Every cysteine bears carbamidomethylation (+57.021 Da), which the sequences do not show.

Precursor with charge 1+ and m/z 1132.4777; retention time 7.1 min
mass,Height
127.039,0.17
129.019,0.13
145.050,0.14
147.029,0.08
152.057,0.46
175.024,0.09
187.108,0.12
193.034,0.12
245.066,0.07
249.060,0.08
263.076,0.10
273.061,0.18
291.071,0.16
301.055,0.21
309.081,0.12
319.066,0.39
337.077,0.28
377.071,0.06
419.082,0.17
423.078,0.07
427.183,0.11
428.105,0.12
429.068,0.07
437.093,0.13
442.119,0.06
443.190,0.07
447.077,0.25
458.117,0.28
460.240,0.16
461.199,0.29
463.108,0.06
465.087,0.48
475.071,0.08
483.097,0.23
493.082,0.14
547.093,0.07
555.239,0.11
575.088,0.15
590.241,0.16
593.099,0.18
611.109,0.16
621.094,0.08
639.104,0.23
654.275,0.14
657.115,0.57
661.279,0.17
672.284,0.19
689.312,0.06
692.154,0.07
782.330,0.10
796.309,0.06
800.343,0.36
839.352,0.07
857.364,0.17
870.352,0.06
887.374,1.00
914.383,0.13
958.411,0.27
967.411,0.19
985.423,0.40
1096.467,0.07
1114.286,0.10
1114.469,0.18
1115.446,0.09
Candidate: SSAPEAEQGGAE
Confidence in the match: 0.99
Could also be: nothing close
Calculated monoisotopic mass: 1131.4680 Da; Precursor mass error: +2.1 ppm; From protein: Y-box-binding protein 1 (YBX1, P67809); Location: 313-324; Taxon: Homo sapiens; Precursor neutral mass: 1131.470 Da
Interpreted peaks: 427.183 (int. PEAE), 461.199 (y(5)), 555.239 (int. PEAEQ), 590.241 (y(6)), 654.275 (b(7)-H2O), 661.279 (y(7)), 672.284 (b(7)), 782.330 (b(8)-H2O), 800.343 (b(8)), 839.352 (b(9)-H2O), 857.364 (b(9)), 870.352 (y(9)-NH3), 887.374 (y(9)), 914.383 (b(10)), 958.411 (y(10)), 967.411 (b(11)-H2O), 985.423 (b(11)), 1114.469 (parent-H2O), 1115.446 (parent-NH3)

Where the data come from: Sample from Homo sapiens. Recorded for this sample: strain: A375; material: melanoma cells; extract: MHC class I immunopeptides (mild acid elution); method: Orbitrap Astral, data dependent acquisition. Which protease was used? None; the peptides were measured undigested. Peptides were fragmented with HCD.